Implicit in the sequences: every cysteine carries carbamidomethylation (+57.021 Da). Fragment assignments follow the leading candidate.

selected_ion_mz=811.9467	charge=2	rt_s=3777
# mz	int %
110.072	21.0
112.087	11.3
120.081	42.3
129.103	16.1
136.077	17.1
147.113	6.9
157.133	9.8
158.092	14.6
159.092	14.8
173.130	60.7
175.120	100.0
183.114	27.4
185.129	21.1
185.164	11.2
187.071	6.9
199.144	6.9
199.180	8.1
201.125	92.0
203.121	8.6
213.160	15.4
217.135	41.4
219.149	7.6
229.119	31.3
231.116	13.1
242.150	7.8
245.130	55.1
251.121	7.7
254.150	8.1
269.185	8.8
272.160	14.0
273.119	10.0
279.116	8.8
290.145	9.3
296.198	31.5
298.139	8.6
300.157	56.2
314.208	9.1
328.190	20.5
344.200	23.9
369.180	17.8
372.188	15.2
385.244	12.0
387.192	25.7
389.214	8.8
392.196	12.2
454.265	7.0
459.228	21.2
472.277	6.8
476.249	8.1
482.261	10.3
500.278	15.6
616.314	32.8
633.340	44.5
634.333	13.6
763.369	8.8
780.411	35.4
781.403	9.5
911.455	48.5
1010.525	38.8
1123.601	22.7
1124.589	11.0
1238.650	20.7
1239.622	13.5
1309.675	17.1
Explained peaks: 175.120: y1; 290.145: y2; 389.214: y3; 633.340: y5; 780.411: y6; 911.455: y7; 1010.525: y8; 1123.601: y9; 1238.650: y10; 1309.675: y11; 201.125: b2; 314.208: b3; 385.244: b4; 500.278: b5; 158.092: y1-NH3; 273.119: y2-NH3; 372.188: y3-NH3; 616.314: y5-NH3; 763.369: y6-NH3; 183.114: b2-H2O; 296.198: b3-H2O; 482.261: b5-H2O; 173.130: a2; 472.277: a5; 157.133: int. LA-CO; 185.129: int. LA; 185.164: int. LV-CO; 187.071: int. AD; 203.121: int. VM-CO; 213.160: int. LV; 217.135: int. FP-CO; 229.119: int. DL; 231.116: int. VM; 245.130: int. FP; 251.121: int. MF-CO; 254.150: int. SLA-H2O; 272.160: int. SLA; 279.116: int. MF; 300.157: int. LAD; 328.190: int. DLV; 344.200: int. LVM; 387.192: int. SLAD; 392.196: int. FPF; 459.228: int. DLVM; 112.087: imm(R-NH3); 120.081: imm(F)
Match: LSLADLVMFPFVDR 0.99
Modifications: none
Molecular formula: C76H119N17O20S
Mass error: +15.4 ppm
Bonds covered: 11 of 13
Precursor neutral mass: 1621.879 Da

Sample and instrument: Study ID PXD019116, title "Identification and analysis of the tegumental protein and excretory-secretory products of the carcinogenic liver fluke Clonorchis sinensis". Species listed for the study: Rattus norvegicus and Clonorchis sinensis. The digest was prepared with trypsin. Which instrument? LTQ Orbitrap Elite.